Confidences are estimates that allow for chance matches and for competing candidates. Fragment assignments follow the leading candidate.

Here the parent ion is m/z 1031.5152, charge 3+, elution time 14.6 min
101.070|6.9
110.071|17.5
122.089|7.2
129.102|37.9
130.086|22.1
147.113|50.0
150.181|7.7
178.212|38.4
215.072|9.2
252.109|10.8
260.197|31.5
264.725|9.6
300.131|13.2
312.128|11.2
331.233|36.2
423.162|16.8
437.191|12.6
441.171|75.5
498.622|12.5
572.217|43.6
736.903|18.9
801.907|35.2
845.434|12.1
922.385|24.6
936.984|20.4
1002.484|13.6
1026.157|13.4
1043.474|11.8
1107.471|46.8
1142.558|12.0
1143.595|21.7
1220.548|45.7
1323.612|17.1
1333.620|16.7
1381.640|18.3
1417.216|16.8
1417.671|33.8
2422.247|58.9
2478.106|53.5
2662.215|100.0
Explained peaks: 147.113 y_1 +K; 260.197 y_2 +L; 331.233 y_3 +A; 736.903 y_13 2+; 936.984 y_17 2+; 2422.247 y_22; 441.171 b_4; 572.217 b_5 +M; 922.385 b_8 +VHN; 1107.471 b_10 +GQ; 1220.548 b_11 +I; 1333.620 b_12 +I; 1381.640 b_25 2+; 129.102 y_1-H2O; 130.086 y_1-NH3; 122.089 y_2-NH3 2+; 423.162 b_4-H2O; 1323.612 b_24-NH3 2+; 252.109 int. HN; 300.131 int. NGQ; 437.191 int. HNGQ; 101.070 imm. Q; 110.071 imm. H
Peptide candidates: {"(pyro)-QNSQMVHNGQIIATDSEEVREEIAVALK": "high"}
Calculated mass: 3091.5244 Da
Bonds covered: 11 of 27
Order not shown by the fragments: Q1-Q4, H7-N8, G9-Q10, A13-D15, S16-V25

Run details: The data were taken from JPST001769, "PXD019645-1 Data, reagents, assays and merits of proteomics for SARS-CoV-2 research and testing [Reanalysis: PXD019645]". Digestion enzyme: trypsin. Instrument used: Orbitrap Fusion Lumos.